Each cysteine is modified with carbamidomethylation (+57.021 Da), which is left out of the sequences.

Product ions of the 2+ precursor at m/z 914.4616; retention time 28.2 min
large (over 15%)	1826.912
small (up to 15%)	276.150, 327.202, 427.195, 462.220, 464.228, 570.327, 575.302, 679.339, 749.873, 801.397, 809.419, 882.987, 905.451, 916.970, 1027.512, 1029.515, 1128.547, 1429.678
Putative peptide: GSALAAVEGRDPQIGEEK picked at isotope +1, probability 0.50 or GSALAAVEGRDPQ(+0.98)IGEEK, probability 0.40
Interpreted peaks under the best match: y4+ = 462.220, y5+ = 575.302, y10+ = 1128.547, y14++ = 749.873, b7+ = 570.327, b11+ = 1027.512, prec-NH3++ = 905.451, prec+ = 1826.912

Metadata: The sample comes from Caulobacter vibrioides NA1000. Sample conditions: strain: NA1000; medium: PYE. The enzyme used for digestion was trypsin. Note that the instrument was timsTOF Pro.